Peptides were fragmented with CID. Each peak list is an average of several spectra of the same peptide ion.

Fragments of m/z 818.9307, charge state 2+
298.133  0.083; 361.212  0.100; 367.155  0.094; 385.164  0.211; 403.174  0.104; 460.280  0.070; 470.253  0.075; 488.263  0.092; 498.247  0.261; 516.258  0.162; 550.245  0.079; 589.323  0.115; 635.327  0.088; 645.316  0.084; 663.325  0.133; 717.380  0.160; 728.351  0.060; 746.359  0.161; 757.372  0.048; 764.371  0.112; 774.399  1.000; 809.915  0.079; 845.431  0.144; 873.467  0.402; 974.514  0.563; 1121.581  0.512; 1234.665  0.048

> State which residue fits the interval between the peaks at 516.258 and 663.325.
The step is 147.067; phenylalanine (F) has residue mass 147.068 and matches it.

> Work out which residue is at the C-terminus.
Residue: arginine (R).

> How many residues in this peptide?
15 residues in total.

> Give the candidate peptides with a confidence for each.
{"DISSLFTVGQEVSVR": "secure, 99%"}

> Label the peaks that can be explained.
298.133 = b3-H2O+, 361.212 = y3+, 385.164 = b4-H2O+, 403.174 = b4+, 460.280 = y4+, 488.263 = a5+, 498.247 = b5-H2O+, 516.258 = b5+, 589.323 = y5+, 635.327 = a6+, 645.316 = b6-H2O+, 663.325 = b6+, 717.380 = y6+, 746.359 = b7-H2O+, 757.372 = y7-NH3+, 764.371 = b7+, 774.399 = y7+, 809.915 = prec-H2O++, 845.431 = b8-H2O+, 873.467 = y8+, 974.514 = y9+, 1121.581 = y10+, 1234.665 = y11+

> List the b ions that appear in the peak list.
b4, b5, b6 and b7.

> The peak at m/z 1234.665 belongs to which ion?
The signal at m/z 1234.665 is annotated y11+: the last 11 residues (LFTVGQEVSVR), charge 1+.